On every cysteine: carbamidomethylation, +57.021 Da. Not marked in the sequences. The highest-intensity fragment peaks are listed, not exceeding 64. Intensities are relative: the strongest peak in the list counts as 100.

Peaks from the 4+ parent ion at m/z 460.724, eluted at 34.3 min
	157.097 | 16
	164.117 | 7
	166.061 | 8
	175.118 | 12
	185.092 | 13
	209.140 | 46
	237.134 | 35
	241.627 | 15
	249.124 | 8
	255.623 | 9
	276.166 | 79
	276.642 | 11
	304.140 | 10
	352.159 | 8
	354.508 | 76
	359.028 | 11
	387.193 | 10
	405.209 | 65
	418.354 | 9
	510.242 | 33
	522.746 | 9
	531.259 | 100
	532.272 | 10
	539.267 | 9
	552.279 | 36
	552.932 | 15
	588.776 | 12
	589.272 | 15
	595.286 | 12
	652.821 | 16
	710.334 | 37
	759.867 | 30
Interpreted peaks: 175.118 is y(1)+, 276.166 is y(2)+, 405.209 is y(3)+, 552.279 is y(4)+, 276.642 is y(4)++, 531.259 is y(8)++, 354.508 is y(8)+++, 588.776 is y(9)++, 652.821 is y(10)++, 710.334 is y(11)++, 759.867 is y(12)++, 185.092 is b(2)+, 522.746 is y(8)-NH3++, 304.140 is b(3)-H2O+, 157.097 is a(2)+, 209.140 is int(HV-CO), 237.134 is int(HV), 352.159 is int(HVD), 510.242 is int(SREH), 589.272 is y(9)++ isotope
Possible peptides:
1. SPHVDKDSREHFETR, probability 99%
Mods: none; Elemental formula: C77H118N26O27; Theoretical neutral mass: 1838.8660 Da; Intensity explained: 84%; Observed mass: 1838.867 Da; Residues the ladder does not order: S1-P2, S8-H11

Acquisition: Hand-picked colonies rinsed in filtered seawater, collected on 0.2 µm filters and flash frozen; SDS protein extraction, tube-gel trypsin digestion; 4 h C18 nanoLC gradient on a Q Exactive HF, MS1 m/z 380-1280, data-dependent acquisition. Proteins were digested with trypsin. For these measurements the instrument was Q Exactive HF.